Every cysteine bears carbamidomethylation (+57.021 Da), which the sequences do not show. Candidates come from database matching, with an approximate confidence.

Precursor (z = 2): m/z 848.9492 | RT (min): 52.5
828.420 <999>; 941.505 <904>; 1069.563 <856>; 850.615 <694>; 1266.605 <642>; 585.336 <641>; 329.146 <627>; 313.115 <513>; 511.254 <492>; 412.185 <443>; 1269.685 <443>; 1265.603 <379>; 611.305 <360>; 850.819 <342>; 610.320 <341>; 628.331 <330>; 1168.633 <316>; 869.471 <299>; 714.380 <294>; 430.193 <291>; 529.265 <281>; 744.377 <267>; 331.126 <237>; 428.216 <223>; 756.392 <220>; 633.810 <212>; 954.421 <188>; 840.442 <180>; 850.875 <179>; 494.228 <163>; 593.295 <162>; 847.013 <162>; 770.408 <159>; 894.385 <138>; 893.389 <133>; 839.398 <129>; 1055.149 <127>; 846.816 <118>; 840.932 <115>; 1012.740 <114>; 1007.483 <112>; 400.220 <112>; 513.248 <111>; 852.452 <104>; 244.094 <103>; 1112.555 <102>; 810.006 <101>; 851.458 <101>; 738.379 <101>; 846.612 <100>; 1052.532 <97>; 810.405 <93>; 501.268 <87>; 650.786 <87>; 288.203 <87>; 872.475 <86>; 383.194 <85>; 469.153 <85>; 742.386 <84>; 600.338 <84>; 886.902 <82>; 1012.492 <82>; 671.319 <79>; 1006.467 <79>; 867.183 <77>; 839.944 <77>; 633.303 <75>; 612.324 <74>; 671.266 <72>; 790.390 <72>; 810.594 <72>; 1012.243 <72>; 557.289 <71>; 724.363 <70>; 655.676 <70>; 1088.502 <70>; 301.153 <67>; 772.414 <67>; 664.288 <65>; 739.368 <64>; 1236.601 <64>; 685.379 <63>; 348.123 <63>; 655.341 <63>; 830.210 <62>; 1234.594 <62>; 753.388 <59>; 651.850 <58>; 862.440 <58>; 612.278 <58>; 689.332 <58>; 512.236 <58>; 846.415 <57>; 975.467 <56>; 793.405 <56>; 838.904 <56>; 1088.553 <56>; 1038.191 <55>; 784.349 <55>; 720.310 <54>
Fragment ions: 828.42 = y7 | 941.51 = y8 | 1069.56 = y9 | 585.34 = y5 | 329.15 = b3 | 511.25 = b5-H2O | 412.19 = int(NEPA) | 1269.69 = y11 | 611.31 = b6-NH3 | 610.32 = b6-H2O | 628.33 = b6 | 1168.63 = y10 | 869.47 = b8 | 714.38 = y6 | 430.19 = int(NDVT) | 529.27 = b5 | 428.22 = b4 | 756.39 = b7 | 840.44 = precursor-NH3²⁺ | 400.22 = y3-NH3 | 852.45 = b8-NH3 | 244.09 = int(NE) | 1112.56 = b10 | 851.46 = b8-H2O | 738.38 = b7-H2O | 1052.53 = y9-NH3 | 810.41 = y7-H2O | 501.27 = a5 | 288.20 = y2 | 742.39 = y13²⁺ | 600.34 = a6 | 839.94 = precursor-H2O²⁺ | 301.15 = a3 | 739.37 = b7-NH3 | 512.24 = b5-NH3
Sequences that fit:
1) VNDVTVQINEPAELR (confident, 99%)
Elemental formula: C72H121N21O26
Calculated mass: 1695.8792 Da
Share of listed intensity explained: 55%
Bonds covered: 10 of 14
Residues the ladder does not order: V1-N2, P11-E13, L14-R15
Likely co-fragmented peptide: YAYNVINACEVQVR [z=2] - 724.36 = b6 | 790.39 = y6 | 975.47 = y8 | 1088.55 = y9

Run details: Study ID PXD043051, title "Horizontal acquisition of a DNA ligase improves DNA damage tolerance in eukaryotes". Origin (species): Adineta vaga. Sample conditions: material: whole animal soluble protein extract. Digestion protease: trypsin. Acquired on timsTOF Pro.